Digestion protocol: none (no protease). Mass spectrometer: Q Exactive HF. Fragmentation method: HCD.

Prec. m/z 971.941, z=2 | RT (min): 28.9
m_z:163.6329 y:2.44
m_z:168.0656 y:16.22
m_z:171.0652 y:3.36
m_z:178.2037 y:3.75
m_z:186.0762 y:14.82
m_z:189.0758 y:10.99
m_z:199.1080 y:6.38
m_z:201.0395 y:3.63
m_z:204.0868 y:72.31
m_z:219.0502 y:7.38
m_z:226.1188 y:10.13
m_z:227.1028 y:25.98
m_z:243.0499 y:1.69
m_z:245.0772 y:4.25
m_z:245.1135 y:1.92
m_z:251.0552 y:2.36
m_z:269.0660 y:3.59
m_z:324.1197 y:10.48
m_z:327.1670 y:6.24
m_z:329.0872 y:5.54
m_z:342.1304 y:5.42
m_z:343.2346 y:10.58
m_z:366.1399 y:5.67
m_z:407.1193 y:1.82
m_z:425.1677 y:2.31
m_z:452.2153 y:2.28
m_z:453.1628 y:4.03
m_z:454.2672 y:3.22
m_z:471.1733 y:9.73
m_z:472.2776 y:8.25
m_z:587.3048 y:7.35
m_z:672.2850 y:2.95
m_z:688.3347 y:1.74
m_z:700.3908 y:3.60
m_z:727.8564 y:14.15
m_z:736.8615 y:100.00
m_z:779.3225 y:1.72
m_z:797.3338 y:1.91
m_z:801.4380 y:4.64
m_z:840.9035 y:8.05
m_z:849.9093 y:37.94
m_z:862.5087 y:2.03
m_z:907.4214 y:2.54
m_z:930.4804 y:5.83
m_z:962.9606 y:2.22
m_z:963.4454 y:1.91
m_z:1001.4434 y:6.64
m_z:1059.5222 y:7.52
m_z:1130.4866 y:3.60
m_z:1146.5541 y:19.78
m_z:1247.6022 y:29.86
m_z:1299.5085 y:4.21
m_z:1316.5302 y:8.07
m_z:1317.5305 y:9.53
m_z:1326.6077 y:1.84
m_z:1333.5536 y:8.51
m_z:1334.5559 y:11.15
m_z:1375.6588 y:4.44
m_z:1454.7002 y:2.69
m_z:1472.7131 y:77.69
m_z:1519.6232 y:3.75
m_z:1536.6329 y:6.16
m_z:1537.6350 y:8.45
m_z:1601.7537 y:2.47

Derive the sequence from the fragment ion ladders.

Precursor m/z 971.941, charge 2+, neutral mass 1941.867 Da.

y series (read from the C-terminus; start 19.018, water plus a proton):
y(n) 343.2346: +324.2168 = an unassigned stretch
y(n) 472.2776: +129.0430 = E
y(n) 587.3048: +115.0272 = D
y(n) 700.3908: +113.0860 = L/I
y(n) 801.4380: +101.0472 = T
y(n) 930.4804: +129.0424 = E
y(n) 1059.5222: +129.0418 = E
y(n) 1146.5541: +87.0319 = S
y(n) 1247.6022: +101.0481 = T
y(n) 1375.6588: +128.0566 = Q
y(n) 1472.7131: +97.0543 = P
y(n) 1601.7537: +129.0406 = E
From the final y ion to the full peptide (MH+): 341.12 = an unassigned stretch

b series read N-terminus first; origin at a proton (1.007):
b2 245.0772: +244.0699 = maybe D + E, or M(+15.99) + P; order not shown
b3 342.1304: +97.0532 = P
b4 471.1733: +129.0429 = E
b(n) 797.3338: +326.1605 = an unassigned stretch

So far the sequence reads [gap 244.0699]PEPQTSEETLDE[gap 324.2168], with masses in place of the unread parts. L = Leu or Ile.

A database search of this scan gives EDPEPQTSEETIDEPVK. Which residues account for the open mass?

- ED: calculated 244.070, observed 244.0699
- PVK: calculated 324.216, observed 324.2168
The whole peptide comes to 1941.869 Da, against 1941.867 measured.

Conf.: near certain, 99%
Marked peaks:
199.1080,internal PE-CO
226.1188,internal PQ
227.1028,internal PE
245.0772,b2+
324.1197,b3-H2O+
327.1670,internal PQT
342.1304,b3+
343.2346,y3+
452.2153,internal PEPQ
453.1628,b4-H2O+
454.2672,y4-H2O+
471.1733,b4+
472.2776,y4+
587.3048,y5+
672.2850,internal PQTSEE
688.3347,y12++
700.3908,y6+
727.8564,y13-H2O++
736.8615,y13++
779.3225,b7-H2O+
797.3338,b7+
801.4380,y7+
840.9035,y15-H2O++
849.9093,y15++
907.4214,y16++
930.4804,y8+
1059.5222,y9+
1146.5541,y10+
1247.6022,y11+
1375.6588,y12+
1454.7002,y13-H2O+
1472.7131,y13+
1601.7537,y14+